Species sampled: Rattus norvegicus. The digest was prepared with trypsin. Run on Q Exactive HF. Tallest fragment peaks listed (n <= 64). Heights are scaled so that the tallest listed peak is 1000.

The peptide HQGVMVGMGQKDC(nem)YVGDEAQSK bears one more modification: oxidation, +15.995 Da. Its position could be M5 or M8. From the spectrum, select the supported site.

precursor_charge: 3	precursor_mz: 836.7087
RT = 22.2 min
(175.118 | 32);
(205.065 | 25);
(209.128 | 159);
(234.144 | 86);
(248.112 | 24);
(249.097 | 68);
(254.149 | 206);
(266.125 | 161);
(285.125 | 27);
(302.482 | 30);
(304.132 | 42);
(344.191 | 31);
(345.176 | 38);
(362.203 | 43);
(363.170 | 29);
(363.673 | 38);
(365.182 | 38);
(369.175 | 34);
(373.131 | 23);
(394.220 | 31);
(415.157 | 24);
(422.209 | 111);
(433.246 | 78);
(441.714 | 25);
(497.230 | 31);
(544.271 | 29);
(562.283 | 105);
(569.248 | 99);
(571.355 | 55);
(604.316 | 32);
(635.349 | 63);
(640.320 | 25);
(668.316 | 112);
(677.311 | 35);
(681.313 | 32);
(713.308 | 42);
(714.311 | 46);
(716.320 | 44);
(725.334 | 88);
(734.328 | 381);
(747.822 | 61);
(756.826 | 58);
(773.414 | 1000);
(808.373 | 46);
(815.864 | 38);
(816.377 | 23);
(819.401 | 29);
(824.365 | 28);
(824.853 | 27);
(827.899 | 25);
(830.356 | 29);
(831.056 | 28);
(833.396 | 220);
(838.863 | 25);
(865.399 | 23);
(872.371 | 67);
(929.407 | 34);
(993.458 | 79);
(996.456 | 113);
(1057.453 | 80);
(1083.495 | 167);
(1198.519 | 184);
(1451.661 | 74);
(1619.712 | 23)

So it is M5: HQGVM(ox)VGMGQKDC(nem)YVGDEAQSK. Putting the modification on M5 matches b7++ at 363.170, b5+ at 569.248 and b6+ at 668.316; putting it on M8 does not.

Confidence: strong, 90%
Explained peaks: y2+ 234.144, b2-H2O+ 248.112, b2-NH3+ 249.097, b2+ 266.125, b5++ 285.125, int. GVM(ox) 304.132, y3-H2O+ 344.191, y3-NH3+ 345.176, y3+ 362.203, b7++ 363.170, int. GDEA 373.131, a4+ 394.220, b4+ 422.209, y4+ 433.246, y5-H2O+ 544.271, y5+ 562.283, b5+ 569.248, b6-CH4SO+ 604.316, a6+ 640.320, b6+ 668.316, y6+ 677.311, y7-H2O+ 716.320, b7+ 725.334, y7+ 734.328, b13-H2O++ 747.822, b13++ 756.826, y8-NH3+ 816.377, y8+ 833.396, y9+ 996.456